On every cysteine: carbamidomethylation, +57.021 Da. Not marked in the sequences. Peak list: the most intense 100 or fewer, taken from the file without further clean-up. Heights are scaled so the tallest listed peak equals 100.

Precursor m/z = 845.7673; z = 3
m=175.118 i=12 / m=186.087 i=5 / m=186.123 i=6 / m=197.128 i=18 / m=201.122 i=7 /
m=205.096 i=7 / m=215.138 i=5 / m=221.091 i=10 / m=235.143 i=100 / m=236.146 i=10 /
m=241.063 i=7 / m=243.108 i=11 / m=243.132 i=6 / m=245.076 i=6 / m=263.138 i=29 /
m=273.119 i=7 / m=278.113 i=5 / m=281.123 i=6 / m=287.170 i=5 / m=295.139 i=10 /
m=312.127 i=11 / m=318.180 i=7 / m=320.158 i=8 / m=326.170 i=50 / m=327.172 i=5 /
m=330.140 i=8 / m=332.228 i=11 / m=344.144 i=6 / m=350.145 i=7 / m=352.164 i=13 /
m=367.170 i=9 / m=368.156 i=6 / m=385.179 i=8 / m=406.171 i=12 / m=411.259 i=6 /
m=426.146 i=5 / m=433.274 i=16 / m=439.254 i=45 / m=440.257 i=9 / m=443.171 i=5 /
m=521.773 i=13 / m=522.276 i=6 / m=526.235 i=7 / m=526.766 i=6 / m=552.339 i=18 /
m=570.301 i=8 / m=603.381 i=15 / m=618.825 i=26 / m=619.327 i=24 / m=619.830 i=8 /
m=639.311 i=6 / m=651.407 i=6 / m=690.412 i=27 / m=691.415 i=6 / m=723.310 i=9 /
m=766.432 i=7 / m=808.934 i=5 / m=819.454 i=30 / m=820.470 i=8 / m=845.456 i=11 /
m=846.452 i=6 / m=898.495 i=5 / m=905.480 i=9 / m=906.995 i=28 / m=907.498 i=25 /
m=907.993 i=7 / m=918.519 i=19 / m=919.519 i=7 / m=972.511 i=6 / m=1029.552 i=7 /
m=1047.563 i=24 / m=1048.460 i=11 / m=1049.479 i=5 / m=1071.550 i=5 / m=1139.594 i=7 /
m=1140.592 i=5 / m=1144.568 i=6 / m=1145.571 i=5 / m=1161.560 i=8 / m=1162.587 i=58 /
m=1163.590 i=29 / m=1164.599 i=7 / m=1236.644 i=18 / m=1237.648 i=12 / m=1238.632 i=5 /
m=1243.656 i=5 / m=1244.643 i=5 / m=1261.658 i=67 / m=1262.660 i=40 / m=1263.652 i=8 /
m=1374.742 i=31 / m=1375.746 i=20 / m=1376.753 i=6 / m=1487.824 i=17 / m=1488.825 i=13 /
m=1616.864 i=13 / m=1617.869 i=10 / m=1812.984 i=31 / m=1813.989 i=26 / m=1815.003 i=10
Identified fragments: internal GQ at 186.087 | internal GK at 186.123 | internal PV at 197.128 | internal LT at 215.138 | internal YG at 221.091 | a2 at 235.143 | a2 M+1 at 236.146 | internal GGQ at 243.108 | internal EL at 243.132 | internal DE at 245.076 | b2 at 263.138 | internal GQS at 273.119 | internal YGG at 278.113 | internal TGK at 287.170 | b3 at 320.158 | internal PVE at 326.170 | internal PVE M+1 at 327.172 | internal GGQS at 330.140 | y3 at 332.228 | internal VDE at 344.144 | internal YGGQ at 406.171 | y4 at 433.274 | internal PVEL at 439.254 | internal PVEL M+1 at 440.257 | internal PVELI at 552.339 | y6 at 603.381 | internal PVELIV at 651.407 | y7 at 690.412 | y7 M+1 at 691.415 | b7 at 723.310 | y15^2 at 808.934 | y8 at 819.454 | y17-17^2 at 898.495 | y17^2 at 906.995 | y17^2 M+1 at 907.498 | y17^2 M+2 at 907.993 | y9 at 918.519 | y9 M+1 at 919.519 | y18^2 at 972.511 | y10-18 at 1029.552 | y10 at 1047.563 | b10 at 1048.460 | y20-17^2 at 1071.550 | y11-18 at 1144.568 | y11-18 M+1 at 1145.571 | b11 at 1161.560 | y11 at 1162.587 | y11 M+1 at 1163.590 | y11 M+2 at 1164.599 | y12-18 at 1243.656 | y12-17 at 1244.643 | y12 at 1261.658 | y12 M+1 at 1262.660 | y13 at 1374.742 | y13 M+1 at 1375.746 | y13 M+2 at 1376.753 | y14 at 1487.824 | y14 M+1 at 1488.825 | y15 at 1616.864 | y15 M+1 at 1617.869 | y17 at 1812.984 | y17 M+1 at 1813.989 | y17 M+2 at 1815.003
First choice: VYGGQSMPVELIVDEVESGLTGKK
Confidence in the match: 0.99
Also possible: -
Formula: C111H183N27O38S; Calculated mass: 2534.2938 Da; Explained intensity: 76%; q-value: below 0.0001; Taxon: Nitrospira moscoviensis
Likely also present: FGFLLDALEYGAPPHGGIAFGLDR, charge 3, m/z 845.10; its peaks: y1 at 175.118 | b2 at 205.096 | b3 at 352.164 | y9 at 905.480 | y11 at 1139.594 | y12 at 1236.644

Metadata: The sample under study is from Nitrospira moscoviensis. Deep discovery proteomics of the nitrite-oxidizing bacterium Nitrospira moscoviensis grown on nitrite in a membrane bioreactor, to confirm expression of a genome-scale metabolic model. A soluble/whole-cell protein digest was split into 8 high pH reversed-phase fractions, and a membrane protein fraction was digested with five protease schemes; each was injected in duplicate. Experimental condition: run type: fraction series; strain: M-1; genome: NZ_CP011801.1; material: cells; medium: NOB mineral salts medium with nitrite; setting: membrane bioreactor, steady state; extract: soluble protein fraction, high pH reversed-phase fractionated; fraction: high pH fraction 8. Digested with trypsin. Measurements were performed with Q Exactive as the instrument.